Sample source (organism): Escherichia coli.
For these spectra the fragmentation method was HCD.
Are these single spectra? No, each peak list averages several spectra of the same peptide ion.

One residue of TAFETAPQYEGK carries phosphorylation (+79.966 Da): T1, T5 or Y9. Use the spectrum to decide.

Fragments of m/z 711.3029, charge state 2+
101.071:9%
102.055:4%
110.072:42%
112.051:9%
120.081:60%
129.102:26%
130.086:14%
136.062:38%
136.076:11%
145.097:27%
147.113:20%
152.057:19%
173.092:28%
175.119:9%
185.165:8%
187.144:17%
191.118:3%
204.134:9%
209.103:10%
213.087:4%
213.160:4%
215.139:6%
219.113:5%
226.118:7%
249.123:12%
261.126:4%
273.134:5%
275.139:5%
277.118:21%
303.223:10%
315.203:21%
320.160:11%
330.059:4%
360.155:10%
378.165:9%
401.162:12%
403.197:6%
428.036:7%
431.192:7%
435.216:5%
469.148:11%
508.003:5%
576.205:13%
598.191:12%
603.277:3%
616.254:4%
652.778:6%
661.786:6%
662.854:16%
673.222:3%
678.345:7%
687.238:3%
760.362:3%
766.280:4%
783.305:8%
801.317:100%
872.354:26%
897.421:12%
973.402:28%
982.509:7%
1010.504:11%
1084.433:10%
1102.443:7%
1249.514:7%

The modification is located at Y9, i.e. TAFETAPQY[Phospho]EGK. It is Y9, and not T5, that fits y(4) at 576.205, y(6) at 801.317 and y(7) at 872.354. The assignment to Y9 agrees with b(2) at 173.092, y(6) at 801.317 and y(8) at 973.402, while the assignment to T1 does not.

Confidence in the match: almost certain
Fragment ions: 101.071 [immonium Q] | 102.055 [immonium E] | 120.081 [immonium F] | 129.102 [y(1)-H2O] | 130.086 [y(1)-NH3] | 136.076 [immonium Y] | 145.097 [a(2)] | 147.113 [y(1)] | 173.092 [b(2)] | 191.118 [AF-CO internal] | 204.134 [y(2)] | 219.113 [AF internal] | 226.118 [PQ internal] | 249.123 [FE-CO internal] | 277.118 [FE internal] | 320.160 [b(3)] | 360.155 [FET-H2O internal] | 378.165 [FET internal] | 401.162 [y(6)++] | 431.192 [b(4)-H2O] | 469.148 [PQY[Phospho] internal] | 576.205 [y(4)] | 598.191 [PQY[Phospho]E internal] | 603.277 [b(6)-H2O] | 616.254 [y(10)-H2O++] | 687.238 [y(5)-NH3] | 783.305 [y(6)-H2O] | 801.317 [y(6)] | 872.354 [y(7)] | 973.402 [y(8)] | 1084.433 [y(9)-H2O] | 1102.443 [y(9)] | 1249.514 [y(10)]